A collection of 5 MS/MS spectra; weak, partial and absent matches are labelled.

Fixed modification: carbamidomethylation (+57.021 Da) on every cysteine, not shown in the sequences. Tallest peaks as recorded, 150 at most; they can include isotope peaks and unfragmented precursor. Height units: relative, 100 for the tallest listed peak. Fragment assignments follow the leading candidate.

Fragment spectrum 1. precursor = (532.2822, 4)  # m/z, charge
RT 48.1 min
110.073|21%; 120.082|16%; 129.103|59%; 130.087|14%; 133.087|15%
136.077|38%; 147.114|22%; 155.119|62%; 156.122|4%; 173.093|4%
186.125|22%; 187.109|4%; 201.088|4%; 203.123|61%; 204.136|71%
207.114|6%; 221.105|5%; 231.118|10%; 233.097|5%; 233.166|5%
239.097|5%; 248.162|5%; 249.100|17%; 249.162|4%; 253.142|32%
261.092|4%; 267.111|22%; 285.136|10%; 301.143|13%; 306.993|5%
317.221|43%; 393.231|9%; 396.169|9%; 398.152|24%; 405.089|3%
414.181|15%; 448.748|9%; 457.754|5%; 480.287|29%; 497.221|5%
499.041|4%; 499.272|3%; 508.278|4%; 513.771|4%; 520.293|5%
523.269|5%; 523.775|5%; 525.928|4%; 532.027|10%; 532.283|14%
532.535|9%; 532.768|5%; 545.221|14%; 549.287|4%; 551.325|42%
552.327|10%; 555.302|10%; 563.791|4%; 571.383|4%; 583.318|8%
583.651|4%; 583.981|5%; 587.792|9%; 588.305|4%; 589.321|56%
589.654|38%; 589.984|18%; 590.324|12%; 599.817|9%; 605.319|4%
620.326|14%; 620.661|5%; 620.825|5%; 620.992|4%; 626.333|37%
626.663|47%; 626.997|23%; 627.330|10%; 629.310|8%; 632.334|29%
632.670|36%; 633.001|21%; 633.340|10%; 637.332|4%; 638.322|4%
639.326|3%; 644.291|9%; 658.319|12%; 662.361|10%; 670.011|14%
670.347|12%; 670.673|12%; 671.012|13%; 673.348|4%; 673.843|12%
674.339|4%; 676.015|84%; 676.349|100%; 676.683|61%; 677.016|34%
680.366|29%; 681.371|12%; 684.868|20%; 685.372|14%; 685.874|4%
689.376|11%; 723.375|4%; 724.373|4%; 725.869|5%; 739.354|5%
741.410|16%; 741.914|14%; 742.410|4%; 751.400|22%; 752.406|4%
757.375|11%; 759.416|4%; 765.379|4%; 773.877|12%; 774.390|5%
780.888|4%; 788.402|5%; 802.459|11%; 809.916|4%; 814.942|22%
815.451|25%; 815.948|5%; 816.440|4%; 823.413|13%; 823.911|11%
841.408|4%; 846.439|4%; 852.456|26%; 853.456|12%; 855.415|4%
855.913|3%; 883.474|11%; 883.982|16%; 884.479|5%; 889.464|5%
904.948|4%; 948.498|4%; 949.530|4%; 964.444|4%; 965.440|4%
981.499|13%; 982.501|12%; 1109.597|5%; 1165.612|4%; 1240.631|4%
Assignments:
147.114: y1
204.136: y2
317.221: y3
480.287: y4
551.325: y5
680.366: y6
751.400: y7
852.456: y8
981.499: y9
1109.597: y10
555.302: y10++
1240.631: y11
684.868: y12++
129.103: y1-H2O
130.087: y1-NH3
186.125: y2-H2O
187.109: y2-NH3
662.361: y6-H2O
136.077: Y immonium
552.327: y5 13C
681.371: y6 13C
685.372: y12++ 13C
685.874: y12++ 13C2
752.406: y7 13C
853.456: y8 13C
982.501: y9 13C
Peptide call: (ac)-ISAMVLTKMKETAEAYLGK (confidence 90%)
Theoretical neutral mass: 2125.1163 Da; Matched intensity: 26%; From protein: Endoplasmic reticulum chaperone BiP (HSPA5, P11021)

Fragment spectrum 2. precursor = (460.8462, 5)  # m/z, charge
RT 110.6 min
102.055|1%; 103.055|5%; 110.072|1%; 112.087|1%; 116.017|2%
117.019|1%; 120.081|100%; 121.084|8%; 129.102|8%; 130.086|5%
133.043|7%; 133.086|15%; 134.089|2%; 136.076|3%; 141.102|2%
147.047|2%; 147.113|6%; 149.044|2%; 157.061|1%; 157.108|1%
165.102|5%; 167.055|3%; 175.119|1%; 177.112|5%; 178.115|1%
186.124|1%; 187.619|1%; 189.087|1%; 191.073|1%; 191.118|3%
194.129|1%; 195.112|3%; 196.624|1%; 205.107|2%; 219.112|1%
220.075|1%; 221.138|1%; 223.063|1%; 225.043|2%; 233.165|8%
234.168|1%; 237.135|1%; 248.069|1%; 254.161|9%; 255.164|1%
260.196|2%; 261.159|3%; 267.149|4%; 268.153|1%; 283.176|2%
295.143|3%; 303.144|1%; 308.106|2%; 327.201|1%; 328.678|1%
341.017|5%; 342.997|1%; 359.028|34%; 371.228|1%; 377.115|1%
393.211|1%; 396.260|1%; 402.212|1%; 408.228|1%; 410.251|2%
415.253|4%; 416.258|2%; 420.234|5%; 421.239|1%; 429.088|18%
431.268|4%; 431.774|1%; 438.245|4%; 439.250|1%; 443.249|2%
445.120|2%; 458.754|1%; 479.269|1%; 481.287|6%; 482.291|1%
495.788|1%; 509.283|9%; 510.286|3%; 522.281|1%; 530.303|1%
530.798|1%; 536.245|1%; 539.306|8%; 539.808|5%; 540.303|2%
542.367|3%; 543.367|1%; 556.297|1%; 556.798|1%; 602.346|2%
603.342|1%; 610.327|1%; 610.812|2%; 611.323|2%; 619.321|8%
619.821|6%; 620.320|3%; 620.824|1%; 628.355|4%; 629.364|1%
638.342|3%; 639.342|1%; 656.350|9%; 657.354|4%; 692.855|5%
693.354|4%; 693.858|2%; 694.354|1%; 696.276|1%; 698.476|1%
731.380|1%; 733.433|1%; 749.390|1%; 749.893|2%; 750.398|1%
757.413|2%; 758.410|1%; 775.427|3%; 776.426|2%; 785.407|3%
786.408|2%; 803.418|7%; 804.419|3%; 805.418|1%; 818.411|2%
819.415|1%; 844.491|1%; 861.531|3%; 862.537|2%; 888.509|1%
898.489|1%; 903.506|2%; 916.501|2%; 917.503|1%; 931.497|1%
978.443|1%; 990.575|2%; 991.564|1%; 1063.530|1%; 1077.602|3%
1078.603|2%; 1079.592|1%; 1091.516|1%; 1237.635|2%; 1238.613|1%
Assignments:
542.367: y5
861.531: y7
431.268: y7++
990.575: y8
495.788: y8++
1077.602: y9
539.306: y9++
1237.635: y10
619.321: y10++
692.855: y11++
749.390: y12++
254.161: b2
438.245: b4
509.283: b5
656.350: b6
328.678: b6++
803.418: b7
402.212: b7++
916.501: b8
458.754: b8++
186.124: y2-H2O
530.303: y9-H2O++
610.812: y10-NH3++
237.135: b2-NH3
420.234: b4-H2O
638.342: b6-H2O
785.407: b7-H2O
393.211: b7-H2O++
898.489: b8-H2O
410.251: a4
481.287: a5
628.355: a6
775.427: a7
888.509: a8
191.118: internal-AF-CO
195.112: internal-PP
219.112: internal-AF
220.075: internal-CS-CO
233.165: internal-FL-CO
248.069: internal-CS
261.159: internal-FL
267.149: internal-FF-CO
295.143: internal-FF
308.106: internal-FC
377.115: internal-CSE
408.228: internal-FFL
536.245: internal-SEYR
102.055: E immonium
112.087: R-NH3 immonium
120.081: F immonium
133.043: C(cam) immonium
136.076: Y immonium
121.084: F immonium 13C
234.168: internal-FL-CO 13C
255.164: b2 13C
268.153: internal-FF-CO 13C
421.239: b4-H2O 13C
431.774: y7++ 13C
439.250: b4 13C
482.291: a5 13C
510.286: b5 13C
539.808: y9++ 13C
543.367: y5 13C
619.821: y10++ 13C
620.320: y10++ 13C2
620.824: y10++ 13C3
629.364: a6 13C
639.342: b6-H2O 13C
657.354: b6 13C
693.354: y11++ 13C
693.858: y11++ 13C2
694.354: y11++ 13C3
749.893: y12++ 13C
750.398: y12++ 13C2
776.426: a7 13C
786.408: b7-H2O 13C
804.419: b7 13C
805.418: b7 13C2
862.537: y7 13C
917.503: b8 13C
1078.603: y9 13C
Peptide call: RPPSAFFLFCSEYRPKIKG (confidence 99%)
Theoretical neutral mass: 2299.1936 Da; Matched intensity: 64%; From protein: High mobility group protein B1 (HMGB1, P09429)

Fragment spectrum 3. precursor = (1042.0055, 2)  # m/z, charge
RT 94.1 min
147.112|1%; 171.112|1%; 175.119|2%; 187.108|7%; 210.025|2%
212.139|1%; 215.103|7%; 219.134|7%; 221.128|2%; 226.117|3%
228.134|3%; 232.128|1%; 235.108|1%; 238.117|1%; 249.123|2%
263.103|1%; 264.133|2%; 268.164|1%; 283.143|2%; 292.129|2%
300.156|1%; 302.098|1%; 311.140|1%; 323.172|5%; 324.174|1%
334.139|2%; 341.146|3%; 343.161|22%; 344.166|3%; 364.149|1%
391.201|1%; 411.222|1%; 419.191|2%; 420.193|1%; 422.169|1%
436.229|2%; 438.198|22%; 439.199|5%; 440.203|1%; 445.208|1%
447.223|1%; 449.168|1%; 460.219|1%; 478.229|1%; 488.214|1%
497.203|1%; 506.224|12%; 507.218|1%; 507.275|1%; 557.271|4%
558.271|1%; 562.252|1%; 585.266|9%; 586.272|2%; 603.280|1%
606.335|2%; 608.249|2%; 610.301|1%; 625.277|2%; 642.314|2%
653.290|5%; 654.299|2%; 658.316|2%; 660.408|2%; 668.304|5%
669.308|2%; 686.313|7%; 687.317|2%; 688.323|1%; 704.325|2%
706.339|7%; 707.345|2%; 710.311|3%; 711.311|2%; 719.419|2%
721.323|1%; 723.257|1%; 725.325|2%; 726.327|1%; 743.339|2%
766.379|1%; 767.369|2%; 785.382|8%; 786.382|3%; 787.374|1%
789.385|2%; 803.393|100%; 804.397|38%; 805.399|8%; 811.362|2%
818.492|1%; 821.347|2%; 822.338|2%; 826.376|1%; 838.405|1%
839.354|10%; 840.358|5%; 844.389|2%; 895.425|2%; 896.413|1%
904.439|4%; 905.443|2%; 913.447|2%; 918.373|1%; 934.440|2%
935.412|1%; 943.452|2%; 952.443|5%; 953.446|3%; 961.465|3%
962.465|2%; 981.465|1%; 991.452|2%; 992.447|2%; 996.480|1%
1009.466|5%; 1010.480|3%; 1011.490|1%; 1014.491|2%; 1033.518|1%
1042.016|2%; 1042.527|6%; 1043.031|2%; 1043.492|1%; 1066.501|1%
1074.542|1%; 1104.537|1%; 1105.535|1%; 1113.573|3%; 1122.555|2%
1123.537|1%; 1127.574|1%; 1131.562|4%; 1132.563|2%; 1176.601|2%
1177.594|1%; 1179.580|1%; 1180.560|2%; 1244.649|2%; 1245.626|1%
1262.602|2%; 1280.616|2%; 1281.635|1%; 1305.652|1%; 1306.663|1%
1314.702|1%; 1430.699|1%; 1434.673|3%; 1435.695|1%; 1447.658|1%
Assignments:
219.134: y2
706.339: y6
803.393: y7
904.439: y8
961.465: y9
1074.542: y10
1131.562: y11
1244.649: y12
1430.699: y14
215.103: b2
343.161: b3
506.224: b4
653.290: b5
710.311: b6
839.354: b7
952.443: b8
1009.466: b9
1122.555: b10
1179.580: b11
1280.616: b12
785.382: y7-H2O
943.452: y9-H2O
488.214: b4-H2O
821.347: b7-H2O
822.338: b7-NH3
934.440: b8-H2O
935.412: b8-NH3
991.452: b9-H2O
992.447: b9-NH3
1104.537: b10-H2O
1262.602: b12-H2O
187.108: a2
478.229: a4
811.362: a7
981.465: a9
171.112: internal-IG
221.128: internal-FT-CO
226.117: internal-PQ
228.134: internal-VQ
235.108: internal-N(deam)F-CO
249.123: internal-FT
263.103: internal-N(deam)F
264.133: internal-QY-CO
283.143: internal-YF-CO
292.129: internal-QY
300.156: internal-GEI
311.140: internal-YF
323.172: internal-PPQ
334.139: internal-FGE
341.146: internal-PQN(deam)
364.149: internal-N(deam)FT
391.201: internal-VQY
438.198: internal-PPQN(deam)
439.199: internal-QYF
447.223: internal-FGEI
497.203: internal-YFGE
585.266: internal-PPQN(deam)F
686.313: internal-PPQN(deam)FT
324.174: internal-PPQ 13C
344.166: b3 13C
440.203: internal-QYF 13C
586.272: internal-PPQN(deam)F 13C
654.299: b5 13C
687.317: internal-PPQN(deam)FT 13C
688.323: internal-PPQN(deam)FT 13C2
707.345: y6 13C
711.311: b6 13C
786.382: y7-H2O 13C
804.397: y7 13C
805.399: y7 13C2
840.358: b7 13C
905.443: y8 13C
953.446: b8 13C
962.465: y9 13C
1105.535: b10-H2O 13C
1132.563: y11 13C
Peptide call: DVQYFGEIGLGTPPQN(deam)FTV (confidence 65%); or DVQYFGEIGLGTPPQ(deam)NFTV (confidence 35%)
From protein: Napsin-A (NAPSA, O96009)

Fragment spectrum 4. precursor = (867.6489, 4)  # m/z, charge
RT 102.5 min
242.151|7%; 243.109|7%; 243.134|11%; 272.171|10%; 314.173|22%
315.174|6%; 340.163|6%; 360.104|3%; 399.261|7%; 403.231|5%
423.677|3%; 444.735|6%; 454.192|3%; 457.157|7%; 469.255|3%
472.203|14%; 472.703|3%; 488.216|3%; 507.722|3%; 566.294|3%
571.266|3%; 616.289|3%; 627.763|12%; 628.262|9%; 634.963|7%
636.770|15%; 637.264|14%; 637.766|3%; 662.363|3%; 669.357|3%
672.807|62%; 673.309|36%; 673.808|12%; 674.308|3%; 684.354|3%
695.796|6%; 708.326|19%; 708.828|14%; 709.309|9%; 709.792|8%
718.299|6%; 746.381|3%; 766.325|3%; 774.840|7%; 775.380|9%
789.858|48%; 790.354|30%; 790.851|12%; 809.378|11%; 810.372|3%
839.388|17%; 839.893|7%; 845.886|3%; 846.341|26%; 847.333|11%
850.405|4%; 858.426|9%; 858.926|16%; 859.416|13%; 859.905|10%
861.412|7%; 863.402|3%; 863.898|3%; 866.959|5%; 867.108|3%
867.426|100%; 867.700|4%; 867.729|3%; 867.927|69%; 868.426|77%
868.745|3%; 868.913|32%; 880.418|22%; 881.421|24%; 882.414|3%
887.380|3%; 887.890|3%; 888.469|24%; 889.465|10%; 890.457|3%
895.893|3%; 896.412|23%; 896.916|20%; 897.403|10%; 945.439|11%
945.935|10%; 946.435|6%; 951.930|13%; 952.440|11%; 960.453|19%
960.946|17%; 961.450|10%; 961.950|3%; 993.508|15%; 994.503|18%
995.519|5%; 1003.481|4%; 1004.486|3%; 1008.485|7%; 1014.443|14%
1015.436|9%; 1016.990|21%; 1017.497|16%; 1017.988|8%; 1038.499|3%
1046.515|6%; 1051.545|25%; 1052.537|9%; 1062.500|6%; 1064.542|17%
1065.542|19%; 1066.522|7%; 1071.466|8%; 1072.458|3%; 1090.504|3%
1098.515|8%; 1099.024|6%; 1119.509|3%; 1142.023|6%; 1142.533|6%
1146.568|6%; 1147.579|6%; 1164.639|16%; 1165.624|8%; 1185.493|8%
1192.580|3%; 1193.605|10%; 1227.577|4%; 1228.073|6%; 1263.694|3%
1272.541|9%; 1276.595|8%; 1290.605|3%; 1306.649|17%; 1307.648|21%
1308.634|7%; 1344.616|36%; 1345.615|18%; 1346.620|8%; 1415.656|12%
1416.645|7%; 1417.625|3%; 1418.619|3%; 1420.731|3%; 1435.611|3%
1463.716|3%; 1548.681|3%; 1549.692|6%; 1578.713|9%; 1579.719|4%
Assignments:
403.231: y3
662.363: y5
888.469: y7
444.735: y7++
1003.481: y8
1344.616: y11
672.807: y11++
1415.656: y12
708.326: y12++
1578.713: y13
789.858: y13++
839.388: y14++
896.412: y15++
960.453: y16++
1016.990: y17++
1098.515: y18++
1142.023: y19++
1227.577: y21++
469.255: b4
616.289: b5
846.341: b7
423.677: b7++
472.203: b8++
1014.443: b9
507.722: b9++
1071.466: b10
1185.493: b11
1272.541: b12
636.770: b12++
1435.611: b13
718.299: b13++
1548.681: b14
774.840: b14++
895.893: b16++
945.439: b17++
1062.500: b19++
951.930: y16-NH3++
1008.485: y17-NH3++
1417.625: y25-H2O++
627.763: b12-H2O++
709.309: b13-H2O++
709.792: b13-NH3++
766.325: b14-NH3++
887.380: b16-NH3++
863.402: prec-NH3++++
242.151: internal-LQ
243.109: internal-QN
340.163: internal-PAGN
360.104: internal-EDD
457.157: internal-PEDD
472.703: b8++ 13C
628.262: b12-H2O++ 13C
673.309: y11++ 13C
673.808: y11++ 13C2
674.308: y11++ 13C3
708.828: y12++ 13C
790.354: y13++ 13C
790.851: y13++ 13C2
839.893: y14++ 13C
889.465: y7 13C
896.916: y15++ 13C
945.935: b17++ 13C
946.435: b17++ 13C2
952.440: y16-NH3++ 13C
960.946: y16++ 13C
961.450: y16++ 13C2
961.950: y16++ 13C3
1004.486: y8 13C
1017.497: y17++ 13C
1099.024: y18++ 13C
1142.533: y19++ 13C
1228.073: y21++ 13C
1345.615: y11 13C
1346.620: y11 13C2
1579.719: y13 13C
Peptide call: AHFIM(ox)DDPAGNSYLQNVYAPEDDPEMKVER (confidence 99%)
Theoretical neutral mass: 3466.5446 Da; Matched intensity: 50%; From protein: Zinc finger protein ZPR1 (ZPR1, O75312)

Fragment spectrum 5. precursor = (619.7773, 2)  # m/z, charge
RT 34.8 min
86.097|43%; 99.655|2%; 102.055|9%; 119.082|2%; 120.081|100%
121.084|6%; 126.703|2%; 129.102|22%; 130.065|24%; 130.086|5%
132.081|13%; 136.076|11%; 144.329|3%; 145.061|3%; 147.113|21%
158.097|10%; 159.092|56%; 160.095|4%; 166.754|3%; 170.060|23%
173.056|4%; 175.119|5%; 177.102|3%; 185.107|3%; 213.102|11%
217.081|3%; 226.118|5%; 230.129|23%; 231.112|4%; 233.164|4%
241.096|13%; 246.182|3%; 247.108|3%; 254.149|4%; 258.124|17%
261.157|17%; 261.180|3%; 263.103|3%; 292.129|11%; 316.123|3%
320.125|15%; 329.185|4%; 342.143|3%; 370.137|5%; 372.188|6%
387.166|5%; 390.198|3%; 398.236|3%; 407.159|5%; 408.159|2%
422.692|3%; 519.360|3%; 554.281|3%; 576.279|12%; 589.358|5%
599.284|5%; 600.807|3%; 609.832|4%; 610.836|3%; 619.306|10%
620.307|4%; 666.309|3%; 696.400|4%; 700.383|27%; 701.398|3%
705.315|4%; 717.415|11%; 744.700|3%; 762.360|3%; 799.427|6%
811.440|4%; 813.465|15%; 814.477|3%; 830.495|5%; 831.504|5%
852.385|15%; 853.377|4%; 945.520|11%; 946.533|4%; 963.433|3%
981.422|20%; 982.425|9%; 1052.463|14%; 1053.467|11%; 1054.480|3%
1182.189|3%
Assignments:
147.113: y1
261.157: y2
390.198: y3
576.279: y4
705.315: y5
852.385: y6
981.422: y7
1052.463: y8
258.124: b2
387.166: b3
129.102: y1-H2O
130.086: y1-NH3
372.188: y3-H2O
963.433: y7-H2O
230.129: a2
102.055: E immonium
120.081: F immonium
159.092: W immonium
121.084: F immonium 13C
160.095: W immonium 13C
982.425: y7 13C
1053.467: y8 13C
1054.480: y8 13C2
Peptide call: WAEFEWENK (confidence 99%)
Theoretical neutral mass: 1237.5404 Da; Matched intensity: 48%; From protein: Coatomer subunit beta (COPB1, P53618)

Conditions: The sample was prepared from Homo sapiens. Fragmentation was done with HCD.